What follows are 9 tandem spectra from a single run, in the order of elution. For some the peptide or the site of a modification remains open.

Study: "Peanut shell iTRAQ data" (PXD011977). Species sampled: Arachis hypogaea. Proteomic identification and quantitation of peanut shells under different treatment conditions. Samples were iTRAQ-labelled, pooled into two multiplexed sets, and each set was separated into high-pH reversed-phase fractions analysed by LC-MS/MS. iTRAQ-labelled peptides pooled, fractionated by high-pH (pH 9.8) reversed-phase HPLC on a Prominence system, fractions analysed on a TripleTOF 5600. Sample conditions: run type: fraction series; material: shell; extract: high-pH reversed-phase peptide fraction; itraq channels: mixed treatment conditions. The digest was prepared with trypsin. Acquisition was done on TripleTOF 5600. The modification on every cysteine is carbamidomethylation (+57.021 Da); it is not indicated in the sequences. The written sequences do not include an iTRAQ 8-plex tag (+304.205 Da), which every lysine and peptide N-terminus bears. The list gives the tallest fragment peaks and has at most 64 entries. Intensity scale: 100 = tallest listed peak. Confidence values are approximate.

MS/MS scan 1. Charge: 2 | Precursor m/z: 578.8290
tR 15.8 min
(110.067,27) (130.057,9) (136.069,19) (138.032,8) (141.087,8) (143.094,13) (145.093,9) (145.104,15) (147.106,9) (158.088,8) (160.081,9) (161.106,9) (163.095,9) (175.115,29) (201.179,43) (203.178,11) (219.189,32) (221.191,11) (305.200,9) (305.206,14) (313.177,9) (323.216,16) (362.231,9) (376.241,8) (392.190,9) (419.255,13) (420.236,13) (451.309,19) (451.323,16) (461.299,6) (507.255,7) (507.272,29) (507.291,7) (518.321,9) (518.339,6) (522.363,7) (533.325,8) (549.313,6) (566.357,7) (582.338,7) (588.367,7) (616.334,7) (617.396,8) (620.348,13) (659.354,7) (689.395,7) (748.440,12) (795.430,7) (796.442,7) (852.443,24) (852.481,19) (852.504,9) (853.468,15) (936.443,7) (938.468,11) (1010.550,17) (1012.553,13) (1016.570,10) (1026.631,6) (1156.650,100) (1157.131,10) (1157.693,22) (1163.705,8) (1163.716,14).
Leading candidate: GGVVMFSR 0.90
Modifications: only the fixed ones
Formula: C44[13C]7H85N14[15N]O13S
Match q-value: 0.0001
Measured neutral mass: 1155.643 Da
Fragment matches: 362.231 (b1), 392.190 (y3-NH3), 419.255 (b2), 518.321 (b3), 617.396 (b4), 748.440 (b5), 795.430 (y7), 1156.650 (prec)

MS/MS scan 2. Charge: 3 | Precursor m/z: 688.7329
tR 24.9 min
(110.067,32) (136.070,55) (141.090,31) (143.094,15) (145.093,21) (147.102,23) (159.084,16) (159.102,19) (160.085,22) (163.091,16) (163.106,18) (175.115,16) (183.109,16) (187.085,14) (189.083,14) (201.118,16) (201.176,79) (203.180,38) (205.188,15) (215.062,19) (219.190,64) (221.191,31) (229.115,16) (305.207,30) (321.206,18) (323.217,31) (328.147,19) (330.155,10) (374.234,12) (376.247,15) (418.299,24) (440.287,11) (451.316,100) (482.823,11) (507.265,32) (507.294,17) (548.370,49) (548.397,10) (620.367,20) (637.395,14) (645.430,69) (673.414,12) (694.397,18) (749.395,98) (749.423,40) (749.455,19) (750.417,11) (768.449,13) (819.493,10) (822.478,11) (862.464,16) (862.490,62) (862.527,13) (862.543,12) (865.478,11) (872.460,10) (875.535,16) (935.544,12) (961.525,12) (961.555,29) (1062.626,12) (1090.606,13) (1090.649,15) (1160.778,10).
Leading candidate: SDLEIVEVTEPPK 0.99
Modifications: only the fixed ones
Formula: C78[13C]14H154N20[15N]2O30
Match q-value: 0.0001
Measured neutral mass: 2063.177 Da
Fragment matches: 323.217 (y3 2+), 451.316 (y1), 507.265 (b2), 548.370 (y2), 620.367 (b3), 645.430 (y3), 749.395 (b4), 862.490 (b5), 961.555 (b6), 1090.606 (b7)

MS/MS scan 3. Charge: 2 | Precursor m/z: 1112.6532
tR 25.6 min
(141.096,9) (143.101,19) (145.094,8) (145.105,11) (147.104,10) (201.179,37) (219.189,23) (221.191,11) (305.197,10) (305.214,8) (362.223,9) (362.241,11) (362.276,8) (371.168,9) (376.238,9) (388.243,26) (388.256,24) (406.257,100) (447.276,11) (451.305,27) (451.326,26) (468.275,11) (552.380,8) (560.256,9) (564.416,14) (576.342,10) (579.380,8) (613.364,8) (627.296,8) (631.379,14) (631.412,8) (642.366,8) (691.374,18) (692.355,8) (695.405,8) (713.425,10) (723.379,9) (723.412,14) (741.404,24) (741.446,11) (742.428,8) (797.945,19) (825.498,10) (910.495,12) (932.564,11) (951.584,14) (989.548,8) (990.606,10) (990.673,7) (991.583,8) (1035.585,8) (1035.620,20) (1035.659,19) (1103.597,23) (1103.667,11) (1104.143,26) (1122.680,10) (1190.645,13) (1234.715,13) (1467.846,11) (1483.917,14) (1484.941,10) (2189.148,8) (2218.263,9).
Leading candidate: YSSVPLPSVPSNIQK 0.90
Modifications: only the fixed ones
Formula: C87[13C]14H166N24[15N]2O29
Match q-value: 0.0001
Measured neutral mass: 2223.292 Da
Fragment matches: 305.214 (cleaved tag), 451.326 (y1), 468.275 (b1), 579.380 (y2), 723.412 (b4-H2O), 741.404 (b4), 742.428 (y11 2+), 990.606 (y6), 1104.143 (prec-NH3 2+), 1234.715 (b9)

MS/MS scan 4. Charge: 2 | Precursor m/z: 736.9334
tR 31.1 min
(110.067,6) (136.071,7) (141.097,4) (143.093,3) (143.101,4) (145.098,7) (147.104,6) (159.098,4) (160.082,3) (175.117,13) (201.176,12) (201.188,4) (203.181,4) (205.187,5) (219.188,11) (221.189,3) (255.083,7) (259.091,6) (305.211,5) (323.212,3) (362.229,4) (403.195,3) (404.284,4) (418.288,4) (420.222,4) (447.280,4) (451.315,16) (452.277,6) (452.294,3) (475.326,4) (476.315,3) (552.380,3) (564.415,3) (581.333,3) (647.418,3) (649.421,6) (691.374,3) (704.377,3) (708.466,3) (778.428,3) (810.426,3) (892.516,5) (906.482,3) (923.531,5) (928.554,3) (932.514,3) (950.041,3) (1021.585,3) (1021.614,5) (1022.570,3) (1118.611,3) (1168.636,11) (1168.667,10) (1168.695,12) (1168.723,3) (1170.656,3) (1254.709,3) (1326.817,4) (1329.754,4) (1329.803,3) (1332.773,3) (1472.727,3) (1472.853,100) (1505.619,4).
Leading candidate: FEAGTLIYVR 0.90
Modifications: only the fixed ones
Formula: C62[13C]7H109N16[15N]O18
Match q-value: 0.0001
Taxon: Arachis hypogaea
Measured neutral mass: 1471.852 Da
Fragment matches: 175.117 (y1), 305.211 (cleaved tag), 420.222 (y3-NH3), 452.277 (b1), 581.333 (b2), 691.374 (b4-H2O), 810.426 (b5), 892.516 (y8), 923.531 (b6), 1021.585 (y9)

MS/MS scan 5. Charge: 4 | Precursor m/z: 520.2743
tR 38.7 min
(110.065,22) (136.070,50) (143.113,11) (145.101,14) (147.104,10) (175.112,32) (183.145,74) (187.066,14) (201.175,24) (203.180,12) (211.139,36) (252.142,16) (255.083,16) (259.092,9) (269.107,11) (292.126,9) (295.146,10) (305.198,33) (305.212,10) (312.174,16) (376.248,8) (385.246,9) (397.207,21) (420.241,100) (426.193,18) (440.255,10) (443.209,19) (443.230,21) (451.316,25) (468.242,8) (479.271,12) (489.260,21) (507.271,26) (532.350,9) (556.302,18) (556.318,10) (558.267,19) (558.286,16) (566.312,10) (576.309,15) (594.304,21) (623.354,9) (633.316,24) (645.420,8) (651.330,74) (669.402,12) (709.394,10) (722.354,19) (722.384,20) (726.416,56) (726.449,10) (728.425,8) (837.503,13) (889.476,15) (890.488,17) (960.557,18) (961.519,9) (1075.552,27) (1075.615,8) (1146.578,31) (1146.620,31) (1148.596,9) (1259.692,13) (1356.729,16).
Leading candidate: DSSGAPLADAYGLLMHR 0.99
Modifications: only the fixed ones
Formula: C83[13C]7H144N25[15N]O28S
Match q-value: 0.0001
Measured neutral mass: 2077.068 Da
Fragment matches: 269.107 (internal MH), 295.146 (y2-NH3), 305.212 (cleaved tag), 312.174 (y2), 397.207 (internal PLAD), 420.241 (b1), 426.193 (y3-NH3), 479.271 (a2), 489.260 (b2-H2O), 507.271 (b2), 556.302 (y4), 566.312 (a3), 594.304 (b3), 633.316 (b4-H2O), 651.330 (b4), 709.394 (y6-NH3), 722.354 (b5), 726.416 (y6), 889.476 (y7), 1075.552 (y9), 1146.578 (y10), 1356.729 (y12)

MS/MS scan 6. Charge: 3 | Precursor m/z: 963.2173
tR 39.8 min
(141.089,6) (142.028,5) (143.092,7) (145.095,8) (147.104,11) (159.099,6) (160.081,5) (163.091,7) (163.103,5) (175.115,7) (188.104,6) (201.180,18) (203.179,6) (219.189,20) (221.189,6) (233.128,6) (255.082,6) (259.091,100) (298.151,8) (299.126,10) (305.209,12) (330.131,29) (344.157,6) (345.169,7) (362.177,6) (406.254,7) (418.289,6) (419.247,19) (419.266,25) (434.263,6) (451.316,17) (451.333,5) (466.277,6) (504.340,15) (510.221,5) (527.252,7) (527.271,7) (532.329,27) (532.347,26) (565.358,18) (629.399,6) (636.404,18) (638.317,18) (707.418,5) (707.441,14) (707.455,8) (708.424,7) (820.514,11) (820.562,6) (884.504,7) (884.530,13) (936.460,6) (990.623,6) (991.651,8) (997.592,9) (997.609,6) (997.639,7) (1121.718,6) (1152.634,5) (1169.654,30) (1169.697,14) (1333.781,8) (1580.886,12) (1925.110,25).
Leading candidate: NLPPSAIGDPSNLDAMGLLAANK 0.99
Modifications: only the fixed ones
Formula: C112[13C]14H211N33[15N]2O39S
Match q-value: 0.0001
Measured neutral mass: 2886.630 Da
Fragment matches: 305.209 (cleaved tag), 419.247 (b1), 451.316 (y1), 504.340 (a2), 532.347 (b2), 565.358 (y2), 629.399 (b3), 636.404 (y3), 707.441 (y4), 708.424 (b4-H2O), 820.514 (y5), 884.504 (b6), 990.623 (y7), 997.592 (b7), 1152.634 (b9-NH3), 1169.654 (b9), 1580.886 (b13)

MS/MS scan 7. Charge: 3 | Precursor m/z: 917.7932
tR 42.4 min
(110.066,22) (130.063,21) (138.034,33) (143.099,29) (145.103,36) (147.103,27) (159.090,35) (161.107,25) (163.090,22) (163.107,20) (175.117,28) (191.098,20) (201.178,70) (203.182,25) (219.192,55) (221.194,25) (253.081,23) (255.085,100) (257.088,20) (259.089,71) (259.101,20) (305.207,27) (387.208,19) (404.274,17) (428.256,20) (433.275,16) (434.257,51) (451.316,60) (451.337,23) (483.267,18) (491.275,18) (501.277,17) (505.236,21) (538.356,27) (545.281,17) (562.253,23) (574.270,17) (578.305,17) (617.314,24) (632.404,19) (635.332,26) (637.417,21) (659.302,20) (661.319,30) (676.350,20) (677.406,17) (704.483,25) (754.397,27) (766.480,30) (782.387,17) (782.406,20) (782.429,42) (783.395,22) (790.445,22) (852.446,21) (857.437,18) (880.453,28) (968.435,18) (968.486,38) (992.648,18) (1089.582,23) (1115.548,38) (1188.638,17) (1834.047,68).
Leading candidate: EGGLDAIETYVFWNAHEPSRR 0.90
Modifications: only the fixed ones
Formula: C116[13C]7H183N34[15N]O37
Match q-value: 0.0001
Measured neutral mass: 2750.358 Da
Fragment matches: 159.090 (imm(W)), 175.117 (y1), 434.257 (b1), 491.275 (b2), 852.446 (y7), 1089.582 (b8)

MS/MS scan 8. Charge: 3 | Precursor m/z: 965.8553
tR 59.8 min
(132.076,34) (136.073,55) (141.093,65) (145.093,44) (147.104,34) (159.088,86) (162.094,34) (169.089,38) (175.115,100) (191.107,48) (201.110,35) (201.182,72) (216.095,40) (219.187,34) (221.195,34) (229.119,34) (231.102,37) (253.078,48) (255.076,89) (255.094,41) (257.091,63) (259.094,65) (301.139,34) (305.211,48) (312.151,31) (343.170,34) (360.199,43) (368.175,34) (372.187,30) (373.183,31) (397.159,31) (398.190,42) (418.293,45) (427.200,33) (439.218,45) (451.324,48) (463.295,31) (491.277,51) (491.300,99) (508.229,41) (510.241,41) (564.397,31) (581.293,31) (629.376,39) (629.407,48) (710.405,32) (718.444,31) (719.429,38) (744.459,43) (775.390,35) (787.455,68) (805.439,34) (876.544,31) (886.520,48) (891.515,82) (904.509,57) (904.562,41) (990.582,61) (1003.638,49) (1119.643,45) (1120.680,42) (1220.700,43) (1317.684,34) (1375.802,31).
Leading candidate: WVQSVVQDEWNTEVFDVELLR 0.60
Measured neutral mass: 2894.544 Da
Fragment matches: 305.211 (cleaved tag), 463.295 (a1), 491.300 (b1), 629.407 (y5), 787.455 (b4-H2O), 805.439 (b4), 886.520 (b5-H2O), 904.509 (b5), 1317.684 (y11-NH3)

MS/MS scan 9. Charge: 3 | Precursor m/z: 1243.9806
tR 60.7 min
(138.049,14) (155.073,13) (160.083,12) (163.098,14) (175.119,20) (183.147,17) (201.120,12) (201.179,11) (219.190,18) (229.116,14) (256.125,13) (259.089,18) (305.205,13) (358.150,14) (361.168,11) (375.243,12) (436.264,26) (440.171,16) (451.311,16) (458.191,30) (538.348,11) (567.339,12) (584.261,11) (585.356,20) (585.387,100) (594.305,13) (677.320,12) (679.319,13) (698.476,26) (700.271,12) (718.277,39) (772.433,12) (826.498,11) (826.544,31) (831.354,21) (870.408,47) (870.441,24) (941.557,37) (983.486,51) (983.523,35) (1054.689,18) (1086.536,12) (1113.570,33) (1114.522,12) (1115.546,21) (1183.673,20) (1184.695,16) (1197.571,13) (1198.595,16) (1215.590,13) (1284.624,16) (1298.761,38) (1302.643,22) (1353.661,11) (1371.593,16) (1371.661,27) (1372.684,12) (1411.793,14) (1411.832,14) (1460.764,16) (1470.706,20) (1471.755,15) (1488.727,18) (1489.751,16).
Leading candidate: MTSMDLMTSSVPGTSDMEILDEIDQLPILSR 0.90
Modifications: only the fixed ones
Formula: C150[13C]7H265N38[15N]O56S4
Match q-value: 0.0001
Taxon: Arachis hypogaea
Measured neutral mass: 3728.920 Da
Fragment matches: 175.119 (y1), 375.243 (y3), 436.264 (b1), 458.191 (internal PGTSD), 585.387 (y5), 698.476 (y6), 870.408 (b5), 941.557 (y8), 983.486 (b6), 1086.536 (a7), 1114.522 (b7), 1183.673 (y10), 1197.571 (b8-H2O), 1215.590 (b8), 1284.624 (b9-H2O), 1371.661 (b10-H2O), 1411.793 (y12), 1470.706 (b11-H2O), 1488.727 (b11)